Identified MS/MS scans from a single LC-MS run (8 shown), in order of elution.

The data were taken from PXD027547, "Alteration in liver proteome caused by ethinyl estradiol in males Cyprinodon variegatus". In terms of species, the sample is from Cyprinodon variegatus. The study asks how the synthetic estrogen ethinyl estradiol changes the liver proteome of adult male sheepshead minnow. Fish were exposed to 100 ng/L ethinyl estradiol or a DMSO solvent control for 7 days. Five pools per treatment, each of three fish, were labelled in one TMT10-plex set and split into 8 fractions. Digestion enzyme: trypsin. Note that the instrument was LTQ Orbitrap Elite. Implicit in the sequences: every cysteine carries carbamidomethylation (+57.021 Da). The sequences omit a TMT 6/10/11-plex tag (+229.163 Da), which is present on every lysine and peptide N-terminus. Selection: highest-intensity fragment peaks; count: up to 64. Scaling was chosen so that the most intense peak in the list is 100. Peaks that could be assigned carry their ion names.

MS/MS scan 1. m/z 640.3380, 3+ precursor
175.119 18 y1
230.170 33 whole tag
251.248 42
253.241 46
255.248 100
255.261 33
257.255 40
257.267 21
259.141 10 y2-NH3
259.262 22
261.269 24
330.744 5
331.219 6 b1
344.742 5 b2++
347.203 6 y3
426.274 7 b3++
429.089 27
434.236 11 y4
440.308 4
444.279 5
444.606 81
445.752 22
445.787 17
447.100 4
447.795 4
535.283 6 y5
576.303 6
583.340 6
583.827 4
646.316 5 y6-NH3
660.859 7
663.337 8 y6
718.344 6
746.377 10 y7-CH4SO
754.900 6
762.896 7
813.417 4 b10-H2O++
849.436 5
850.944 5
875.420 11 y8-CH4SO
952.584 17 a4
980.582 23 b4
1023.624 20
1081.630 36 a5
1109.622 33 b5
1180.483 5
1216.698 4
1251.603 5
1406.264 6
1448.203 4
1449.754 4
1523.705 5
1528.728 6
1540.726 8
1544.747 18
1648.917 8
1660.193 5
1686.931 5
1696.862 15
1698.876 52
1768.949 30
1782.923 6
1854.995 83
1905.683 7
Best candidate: TKYEEM[Oxidation]QTSATR
Certainty: strong, 90%
Alternative assignments: n/a
Modified residues: oxidation on M6
Chemical formula: C75[13C]8H137N19[15N]2O28S
From protein: Keratin 8 (A0A3Q2DAH1)
Observed mass: 1917.992 Da

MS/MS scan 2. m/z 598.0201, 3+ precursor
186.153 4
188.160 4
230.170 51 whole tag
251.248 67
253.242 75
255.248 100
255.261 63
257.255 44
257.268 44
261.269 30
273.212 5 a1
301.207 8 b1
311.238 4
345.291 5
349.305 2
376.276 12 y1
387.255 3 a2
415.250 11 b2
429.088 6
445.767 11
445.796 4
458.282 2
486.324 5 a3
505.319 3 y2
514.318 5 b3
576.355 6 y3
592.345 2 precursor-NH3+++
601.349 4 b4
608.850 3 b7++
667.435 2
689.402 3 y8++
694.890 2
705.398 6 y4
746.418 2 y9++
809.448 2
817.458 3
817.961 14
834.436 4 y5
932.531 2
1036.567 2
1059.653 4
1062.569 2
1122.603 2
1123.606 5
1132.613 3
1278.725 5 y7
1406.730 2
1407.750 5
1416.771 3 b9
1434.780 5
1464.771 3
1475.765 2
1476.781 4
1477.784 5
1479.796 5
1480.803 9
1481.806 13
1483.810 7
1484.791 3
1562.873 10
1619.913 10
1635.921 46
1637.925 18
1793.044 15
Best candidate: ANVSKEEAEK
Certainty: strong, 90%
Alternative assignments: n/a
Modified residues: only the fixed ones
Chemical formula: C69[13C]12H137N16[15N]3O25
From protein: Large ribosomal subunit protein bL12m (A0A3Q2CNU8)
Observed mass: 1791.038 Da

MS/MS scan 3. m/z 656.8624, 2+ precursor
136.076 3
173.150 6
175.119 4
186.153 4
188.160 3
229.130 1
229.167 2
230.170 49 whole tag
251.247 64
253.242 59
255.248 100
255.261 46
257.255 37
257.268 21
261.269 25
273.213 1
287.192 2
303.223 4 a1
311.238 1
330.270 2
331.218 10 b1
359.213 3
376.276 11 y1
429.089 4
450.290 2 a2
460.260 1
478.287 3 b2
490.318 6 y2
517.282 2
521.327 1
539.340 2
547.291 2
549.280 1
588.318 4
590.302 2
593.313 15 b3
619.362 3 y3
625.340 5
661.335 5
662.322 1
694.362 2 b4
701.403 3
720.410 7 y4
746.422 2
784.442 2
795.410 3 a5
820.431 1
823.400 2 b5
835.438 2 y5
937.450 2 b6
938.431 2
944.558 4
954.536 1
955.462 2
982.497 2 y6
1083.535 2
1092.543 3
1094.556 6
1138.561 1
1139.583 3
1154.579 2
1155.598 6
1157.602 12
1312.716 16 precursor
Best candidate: TFDTENK
Certainty: strong, 90%
Alternative assignments: n/a
Modified residues: only the fixed ones
Chemical formula: C52[13C]8H95N11[15N]2O19
From protein: Tetraspanin (A0A3Q2DUZ6)
Observed mass: 1311.710 Da

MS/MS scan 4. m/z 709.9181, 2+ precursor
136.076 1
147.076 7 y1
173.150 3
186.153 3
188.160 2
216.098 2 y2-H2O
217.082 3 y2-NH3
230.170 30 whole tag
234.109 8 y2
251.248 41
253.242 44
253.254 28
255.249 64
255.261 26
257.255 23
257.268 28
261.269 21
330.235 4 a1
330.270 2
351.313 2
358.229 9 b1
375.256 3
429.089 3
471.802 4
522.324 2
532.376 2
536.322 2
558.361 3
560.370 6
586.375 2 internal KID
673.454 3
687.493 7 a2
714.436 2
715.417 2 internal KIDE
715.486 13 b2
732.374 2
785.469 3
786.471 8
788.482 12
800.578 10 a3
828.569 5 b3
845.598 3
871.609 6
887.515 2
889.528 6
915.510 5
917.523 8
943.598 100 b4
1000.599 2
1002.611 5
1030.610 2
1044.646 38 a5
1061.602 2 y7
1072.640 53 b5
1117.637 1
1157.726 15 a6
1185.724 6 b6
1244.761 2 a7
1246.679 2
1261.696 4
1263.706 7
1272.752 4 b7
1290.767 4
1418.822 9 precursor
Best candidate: QKIDEISQ
Certainty: very strong, 99%
Alternative assignments: n/a
Modified residues: only the fixed ones
Chemical formula: C56[13C]8H109N13[15N]2O20
From protein: Apolipoprotein C-I (A0A3Q2ECG4)
Observed mass: 1417.822 Da

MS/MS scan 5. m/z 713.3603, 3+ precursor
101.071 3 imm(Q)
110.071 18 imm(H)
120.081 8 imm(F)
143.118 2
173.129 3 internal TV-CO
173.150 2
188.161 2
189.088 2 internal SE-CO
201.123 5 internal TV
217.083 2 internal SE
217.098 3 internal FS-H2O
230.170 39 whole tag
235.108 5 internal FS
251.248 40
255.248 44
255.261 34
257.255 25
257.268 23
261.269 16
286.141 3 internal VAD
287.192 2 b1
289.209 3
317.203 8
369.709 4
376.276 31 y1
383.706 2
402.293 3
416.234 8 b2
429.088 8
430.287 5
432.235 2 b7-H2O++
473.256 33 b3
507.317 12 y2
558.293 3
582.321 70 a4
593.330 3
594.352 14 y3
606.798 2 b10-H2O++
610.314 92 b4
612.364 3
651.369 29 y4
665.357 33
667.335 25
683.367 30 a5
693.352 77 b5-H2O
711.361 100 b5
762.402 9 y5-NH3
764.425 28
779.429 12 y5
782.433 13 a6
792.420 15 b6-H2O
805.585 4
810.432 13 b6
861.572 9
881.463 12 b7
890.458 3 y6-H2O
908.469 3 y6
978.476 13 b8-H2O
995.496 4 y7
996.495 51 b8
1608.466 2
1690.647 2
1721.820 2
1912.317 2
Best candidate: GEGHTVADFSEQGSMK
Certainty: very strong, 99%
Alternative assignments: n/a
Modified residues: only the fixed ones
Chemical formula: C85[13C]8H146N22[15N]2O31S
From protein: Delta-1-pyrroline-5-carboxylate synthase (A0A3Q2GMN9)
Observed mass: 2137.059 Da

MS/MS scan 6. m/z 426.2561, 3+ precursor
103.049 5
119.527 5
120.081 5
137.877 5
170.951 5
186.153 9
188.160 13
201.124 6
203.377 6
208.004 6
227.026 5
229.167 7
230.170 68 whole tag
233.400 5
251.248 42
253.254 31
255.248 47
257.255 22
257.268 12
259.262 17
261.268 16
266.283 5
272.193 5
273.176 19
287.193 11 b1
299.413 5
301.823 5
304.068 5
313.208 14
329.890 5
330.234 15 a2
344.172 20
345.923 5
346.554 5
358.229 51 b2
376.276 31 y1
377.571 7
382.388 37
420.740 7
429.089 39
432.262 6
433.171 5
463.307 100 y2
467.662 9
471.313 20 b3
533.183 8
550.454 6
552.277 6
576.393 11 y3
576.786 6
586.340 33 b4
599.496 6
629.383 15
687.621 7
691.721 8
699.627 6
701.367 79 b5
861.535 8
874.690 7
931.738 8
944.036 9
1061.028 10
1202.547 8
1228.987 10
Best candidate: GALDDISK
Certainty: very strong, 99%
Alternative assignments: n/a
Modified residues: only the fixed ones
Chemical formula: C50[13C]8H99N11[15N]2O18
From protein: Aspartate aminotransferase (A0A3Q2FD41)
Observed mass: 1275.746 Da

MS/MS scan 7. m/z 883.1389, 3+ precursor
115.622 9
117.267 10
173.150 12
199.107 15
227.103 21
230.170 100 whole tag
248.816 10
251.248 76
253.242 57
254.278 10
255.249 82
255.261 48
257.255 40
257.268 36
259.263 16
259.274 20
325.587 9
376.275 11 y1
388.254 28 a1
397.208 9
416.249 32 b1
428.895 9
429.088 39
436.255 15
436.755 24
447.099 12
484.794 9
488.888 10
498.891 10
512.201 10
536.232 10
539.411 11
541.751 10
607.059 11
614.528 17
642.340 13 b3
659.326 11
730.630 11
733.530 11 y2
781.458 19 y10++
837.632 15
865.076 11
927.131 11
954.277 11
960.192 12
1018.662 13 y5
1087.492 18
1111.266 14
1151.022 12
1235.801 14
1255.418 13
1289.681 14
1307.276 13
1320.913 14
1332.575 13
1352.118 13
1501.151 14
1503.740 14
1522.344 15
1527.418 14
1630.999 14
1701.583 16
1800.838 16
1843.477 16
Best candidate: WPEVDDDSIDDLGEVKK
Certainty: strong, 90%
Alternative assignments: n/a
Modified residues: only the fixed ones
Chemical formula: C109[13C]12H190N23[15N]3O39
Observed mass: 2646.395 Da

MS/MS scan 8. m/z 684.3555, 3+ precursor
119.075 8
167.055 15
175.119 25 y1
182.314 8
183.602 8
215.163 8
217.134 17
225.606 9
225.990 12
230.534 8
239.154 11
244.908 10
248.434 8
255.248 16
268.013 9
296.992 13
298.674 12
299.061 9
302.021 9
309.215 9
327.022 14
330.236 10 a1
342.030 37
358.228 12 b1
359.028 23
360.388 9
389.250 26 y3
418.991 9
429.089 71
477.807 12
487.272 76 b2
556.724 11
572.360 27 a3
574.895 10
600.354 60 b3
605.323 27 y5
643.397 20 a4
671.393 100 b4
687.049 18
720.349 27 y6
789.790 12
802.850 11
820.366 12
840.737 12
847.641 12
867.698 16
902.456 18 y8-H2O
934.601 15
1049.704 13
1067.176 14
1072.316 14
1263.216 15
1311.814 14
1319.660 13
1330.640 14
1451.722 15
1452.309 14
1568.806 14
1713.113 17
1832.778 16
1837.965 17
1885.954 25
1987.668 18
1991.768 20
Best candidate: QELAPFTDSLDTDTLR
Certainty: very strong, 99%
Alternative assignments: n/a
Modified residues: only the fixed ones
Chemical formula: C86[13C]4H144N21[15N]O32
From protein: Apolipoprotein A-I-like (A0A3Q2G1M8)
Observed mass: 2050.045 Da